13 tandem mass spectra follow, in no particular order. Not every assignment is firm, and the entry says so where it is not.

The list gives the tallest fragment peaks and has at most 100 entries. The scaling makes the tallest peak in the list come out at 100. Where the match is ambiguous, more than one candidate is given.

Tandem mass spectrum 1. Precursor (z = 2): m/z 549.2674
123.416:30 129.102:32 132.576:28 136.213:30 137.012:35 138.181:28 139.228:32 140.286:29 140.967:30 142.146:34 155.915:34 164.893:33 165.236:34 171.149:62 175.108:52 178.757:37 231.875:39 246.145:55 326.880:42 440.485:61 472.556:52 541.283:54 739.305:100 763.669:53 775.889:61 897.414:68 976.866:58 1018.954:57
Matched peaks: 175.108 (y2) | 246.145 (y3) | 739.305 (b6)
Rank 1: YQDFNAIAGV
How sure: probable, 90%
PTMs: none

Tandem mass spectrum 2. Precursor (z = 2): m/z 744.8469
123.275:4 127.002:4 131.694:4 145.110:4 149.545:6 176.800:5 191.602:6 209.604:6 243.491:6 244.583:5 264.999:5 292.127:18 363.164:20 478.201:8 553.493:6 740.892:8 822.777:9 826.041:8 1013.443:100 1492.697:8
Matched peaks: 1013.443 (y9) | 292.127 (b3) | 363.164 (b4)
Rank 1: FSGAIPSSSTYDEK
How sure: uncertain, 60%

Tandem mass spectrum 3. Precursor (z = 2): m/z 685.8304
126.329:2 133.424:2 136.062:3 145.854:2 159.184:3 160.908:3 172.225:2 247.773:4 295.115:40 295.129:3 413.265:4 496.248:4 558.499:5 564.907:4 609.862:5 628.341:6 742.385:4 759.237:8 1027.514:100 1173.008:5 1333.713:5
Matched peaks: 628.341 (y5) | 742.385 (y6) | 1027.514 (y9)
Rank 1: DDIPSTNPNELR
How sure: probable, 90%
PTMs: none

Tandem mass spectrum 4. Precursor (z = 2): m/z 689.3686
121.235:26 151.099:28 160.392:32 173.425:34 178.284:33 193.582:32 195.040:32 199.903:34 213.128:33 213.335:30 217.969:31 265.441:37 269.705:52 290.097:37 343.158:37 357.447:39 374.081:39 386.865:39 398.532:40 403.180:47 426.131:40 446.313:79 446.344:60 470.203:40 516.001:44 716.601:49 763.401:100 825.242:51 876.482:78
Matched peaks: 763.401 (y7) | 876.482 (y8) | 290.097 (b3) | 403.180 (b4)
Rank 1: SSDLVLMVLDASK
How sure: probable, 90%
PTMs: none

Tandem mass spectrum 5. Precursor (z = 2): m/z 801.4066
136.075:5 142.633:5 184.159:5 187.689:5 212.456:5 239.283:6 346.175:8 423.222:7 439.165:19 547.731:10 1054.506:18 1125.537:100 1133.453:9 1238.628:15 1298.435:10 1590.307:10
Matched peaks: 423.222 (y3) | 1054.506 (y9) | 1125.537 (y10) | 1238.628 (y11) | 346.175 (b3-H2O) | 136.075 (imm. Y)
Rank 1: ISYLADNLTTSFEK
How sure: probable, 90%
PTMs: none

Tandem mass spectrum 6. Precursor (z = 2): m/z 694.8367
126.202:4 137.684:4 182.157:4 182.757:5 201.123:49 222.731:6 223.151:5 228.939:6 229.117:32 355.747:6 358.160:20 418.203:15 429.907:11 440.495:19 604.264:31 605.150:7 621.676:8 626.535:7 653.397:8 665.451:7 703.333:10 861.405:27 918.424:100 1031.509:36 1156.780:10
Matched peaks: 418.203 (y4) | 604.264 (y6) | 703.333 (y7) | 861.405 (y9) | 918.424 (y10) | 1031.509 (y11) | 229.117 (b2) | 358.160 (b3) | 201.123 (a2)
Rank 1: DLEIGGTVADGEGR
How sure: secure, 99%
PTMs: none

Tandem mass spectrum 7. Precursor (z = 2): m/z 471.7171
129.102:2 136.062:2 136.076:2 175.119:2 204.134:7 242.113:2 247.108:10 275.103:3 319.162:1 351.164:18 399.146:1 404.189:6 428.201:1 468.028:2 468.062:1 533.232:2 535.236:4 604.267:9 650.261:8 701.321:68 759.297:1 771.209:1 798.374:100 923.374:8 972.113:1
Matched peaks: 175.119 (y1) | 404.189 (y4) | 533.232 (y5) | 604.267 (y6) | 701.321 (y7) | 351.164 (y7 2+) | 798.374 (y8) | 428.201 (y9 2+) | 242.113 (b3)
Rank 1: SGPPAEGGDR
How sure: secure, 99%
PTMs: none

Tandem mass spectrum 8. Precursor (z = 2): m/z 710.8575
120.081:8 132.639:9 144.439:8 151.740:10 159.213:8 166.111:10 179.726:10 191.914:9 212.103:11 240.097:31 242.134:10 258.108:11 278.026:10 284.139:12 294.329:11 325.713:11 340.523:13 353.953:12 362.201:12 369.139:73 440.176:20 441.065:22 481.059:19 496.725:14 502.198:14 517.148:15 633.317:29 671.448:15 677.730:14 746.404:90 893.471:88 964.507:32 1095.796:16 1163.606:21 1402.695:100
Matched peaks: 633.317 (y5) | 746.404 (y6) | 893.471 (y7) | 964.507 (y8) | 1163.606 (y10) | 258.108 (b2) | 240.097 (b2-H2O) | 369.139 (b3-NH3) | 440.176 (b4-NH3) | 120.081 (imm. F)
Rank 1: QEQAAFIEEISR
How sure: probable, 90%
PTMs: none

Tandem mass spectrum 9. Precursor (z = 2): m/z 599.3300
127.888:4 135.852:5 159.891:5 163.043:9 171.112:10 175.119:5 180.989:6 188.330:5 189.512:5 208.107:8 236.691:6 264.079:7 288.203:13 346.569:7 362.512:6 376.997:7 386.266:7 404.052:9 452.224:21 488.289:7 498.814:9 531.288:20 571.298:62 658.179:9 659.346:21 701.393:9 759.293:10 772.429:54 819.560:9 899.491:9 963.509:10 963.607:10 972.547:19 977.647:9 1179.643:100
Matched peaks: 175.119 (y1) | 288.203 (y2) | 531.288 (y5) | 659.346 (y6) | 772.429 (y7) | 972.547 (y9) | 208.107 (b2-H2O)
Rank 1: QPSLLQGGELR
How sure: secure, 99%
PTMs: none

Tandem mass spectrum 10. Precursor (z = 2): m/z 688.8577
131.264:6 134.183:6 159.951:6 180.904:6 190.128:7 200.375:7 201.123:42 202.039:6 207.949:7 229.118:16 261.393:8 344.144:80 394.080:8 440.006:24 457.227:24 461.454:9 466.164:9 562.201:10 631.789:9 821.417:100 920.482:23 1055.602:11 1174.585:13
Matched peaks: 821.417 (y8) | 920.482 (y9) | 229.118 (b2) | 344.144 (b3) | 457.227 (b4) | 201.123 (a2)
Rank 1: DIDLVMTQAGVSK
How sure: probable, 90%
PTMs: none

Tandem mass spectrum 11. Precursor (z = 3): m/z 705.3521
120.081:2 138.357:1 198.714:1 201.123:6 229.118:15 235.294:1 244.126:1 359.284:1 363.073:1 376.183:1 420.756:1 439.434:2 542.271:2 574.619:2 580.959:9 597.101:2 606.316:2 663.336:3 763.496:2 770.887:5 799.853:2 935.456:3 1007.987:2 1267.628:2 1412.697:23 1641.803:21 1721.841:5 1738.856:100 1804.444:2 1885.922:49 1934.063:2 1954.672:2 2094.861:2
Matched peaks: 606.316 (y10 2+) | 663.336 (y11 2+) | 1412.697 (y12) | 770.887 (y13 2+) | 1641.803 (y14) | 1738.856 (y15) | 1885.922 (y16) | 1007.987 (y17 2+) | 229.118 (b2) | 376.183 (b3) | 1721.841 (y15-NH3) | 201.123 (a2) | 120.081 (imm. F)
Rank 1: VEFPTQSNNFSFSLANRR
How sure: probable, 90%
PTMs: none

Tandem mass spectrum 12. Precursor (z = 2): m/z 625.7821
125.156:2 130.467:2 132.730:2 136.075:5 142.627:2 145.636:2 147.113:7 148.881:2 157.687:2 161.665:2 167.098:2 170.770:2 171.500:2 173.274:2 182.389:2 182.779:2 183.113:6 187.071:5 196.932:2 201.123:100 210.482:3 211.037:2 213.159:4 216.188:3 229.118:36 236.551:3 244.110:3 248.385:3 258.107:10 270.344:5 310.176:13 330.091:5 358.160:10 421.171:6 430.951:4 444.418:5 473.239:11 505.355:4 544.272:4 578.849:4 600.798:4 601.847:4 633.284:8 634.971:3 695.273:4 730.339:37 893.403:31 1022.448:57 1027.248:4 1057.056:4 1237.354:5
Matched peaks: 147.113 (y1) | 310.176 (y2) | 473.239 (y3) | 544.272 (y4) | 730.339 (y6) | 893.403 (y7) | 1022.448 (y8) | 229.118 (b2) | 358.160 (b3) | 201.123 (a2) | 187.071 (int. GE) | 258.107 (int. GEA) | 421.171 (int. YGEA) | 136.075 (imm. Y)
Rank 1: DIEYGEAYYK
How sure: secure, 99%
PTMs: none

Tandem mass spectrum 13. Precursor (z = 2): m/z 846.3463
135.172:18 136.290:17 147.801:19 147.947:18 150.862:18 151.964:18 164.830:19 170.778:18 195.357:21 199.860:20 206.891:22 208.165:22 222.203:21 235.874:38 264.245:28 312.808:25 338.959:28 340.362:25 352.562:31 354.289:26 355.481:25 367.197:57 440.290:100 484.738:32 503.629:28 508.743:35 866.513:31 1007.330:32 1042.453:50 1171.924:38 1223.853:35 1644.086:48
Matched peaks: 367.197 (y3) | 1042.453 (y8)
Rank 1: SSDSSWFSDYYYGK
How sure: uncertain, 60%

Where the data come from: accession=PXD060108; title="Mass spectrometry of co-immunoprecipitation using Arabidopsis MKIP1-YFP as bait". This sample is of Arabidopsis thaliana origin. Soluble leaf proteins immunoprecipitated with anti-YFP µMACS beads; TCA precipitation, microwave trypsin digestion, optional Phoenix cleanup; nanoAcquity C18 90-min gradient, Q Exactive DDA top12 HCD; MaxQuant. The proteins had been digested by trypsin. The instrument used was Q Exactive. Peaks come from MaxQuant's processed lists, in which most multiply charged fragments are given as 1+.